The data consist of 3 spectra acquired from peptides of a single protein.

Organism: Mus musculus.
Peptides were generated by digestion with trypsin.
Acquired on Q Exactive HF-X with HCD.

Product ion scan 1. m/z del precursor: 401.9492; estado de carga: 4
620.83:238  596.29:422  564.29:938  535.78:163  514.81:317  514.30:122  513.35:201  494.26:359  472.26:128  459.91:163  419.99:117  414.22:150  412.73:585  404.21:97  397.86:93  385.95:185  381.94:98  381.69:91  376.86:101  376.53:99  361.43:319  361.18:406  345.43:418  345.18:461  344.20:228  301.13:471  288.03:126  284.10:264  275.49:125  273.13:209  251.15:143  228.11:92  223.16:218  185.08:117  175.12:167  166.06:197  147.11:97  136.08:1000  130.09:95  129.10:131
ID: YHLGM(+15.99)YHERINR [99%]
Assignments: 136.08 (immonium Y); 564.29 (y9-CH4SO 2+); 412.73 (y6 2+); 301.13 (b2); 596.29 (y9 2+); 361.18 (y11 4+); 494.26 (y7 2+); 361.43 (y11 4+ isotope); 344.20 (y5 2+); 273.13 (a2); 385.95 (precursor-CH4SO 4+); 175.12 (y1); 414.22 (b3); 275.49 (y6 3+); 404.21 (y6-NH3 2+); 397.86 (y9 3+)

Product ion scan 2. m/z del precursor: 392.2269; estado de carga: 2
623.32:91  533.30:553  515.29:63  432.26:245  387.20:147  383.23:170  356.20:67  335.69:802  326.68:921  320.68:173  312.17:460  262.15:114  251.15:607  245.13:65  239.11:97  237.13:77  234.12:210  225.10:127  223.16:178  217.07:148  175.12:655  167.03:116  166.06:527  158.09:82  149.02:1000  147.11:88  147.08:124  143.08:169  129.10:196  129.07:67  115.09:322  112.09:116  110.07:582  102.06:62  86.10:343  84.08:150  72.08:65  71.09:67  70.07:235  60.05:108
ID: IHTGLSR [99%]
Assignments: 326.68 (y6-H2O 2+); 335.69 (y6 2+); 175.12 (y1); 251.15 (b2); 110.07 (immonium H); 533.30 (y5); 86.10 (immonium L/I); 432.26 (y4); 223.16 (a2); 383.23 (precursor-H2O 2+); 112.09 (immonium R-NH3); 262.15 (y2); 60.05 (immonium S); 239.11 (int HT); 158.09 (y1-NH3); 245.13 (y2-NH3); 515.29 (y5-H2O)

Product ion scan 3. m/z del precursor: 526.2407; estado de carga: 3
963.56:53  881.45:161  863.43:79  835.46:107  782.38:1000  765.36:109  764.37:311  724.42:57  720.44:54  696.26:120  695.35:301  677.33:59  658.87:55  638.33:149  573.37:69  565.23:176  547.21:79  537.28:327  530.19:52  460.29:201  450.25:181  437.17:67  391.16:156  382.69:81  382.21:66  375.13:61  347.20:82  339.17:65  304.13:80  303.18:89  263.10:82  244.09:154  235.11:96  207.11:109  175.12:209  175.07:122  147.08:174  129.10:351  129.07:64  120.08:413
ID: SSFDQMVSGTSFQR [99%]
Assignments: 782.38 (y7); 120.08 (immonium F); 537.28 (y4); 764.37 (y7-H2O); 695.35 (y6); 175.12 (y1); 450.25 (y3); 565.23 (b5); 147.08 (a2); 881.45 (y8); 391.16 (int FDQ); 244.09 (int DQ); 638.33 (y5); 175.07 (b2); 696.26 (b6); 765.36 (y7-NH3); 207.11 (int SF-CO); 235.11 (int SF); 303.18 (y2); 263.10 (int FD); 382.69 (y7-H2O 2+); 304.13 (b3-H2O); 547.21 (b5-H2O); 863.43 (y8-H2O); 437.17 (b4); 339.17 (y6-H2O 2+); 375.13 (int DQM); 677.33 (y6-H2O)
Likely interfering peptide: KIEEIKDFLLTAR, charge 3, m/z 525.98; its peaks: 347.20 (y3); 460.29 (y4); 573.37 (y5); 720.44 (y6); 963.56 (y8)

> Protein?
2-oxoglutarate dehydrogenase-like, mitochondrial (Ogdhl, E9Q7L0).

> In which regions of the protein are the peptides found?
YHLGMYHERINR (355-366), IHTGLSR (637-643), SSFDQMVSGTSFQR (875-888).

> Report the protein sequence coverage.
Of the 1029 residues in the protein, the peptides cover 33, or 3%.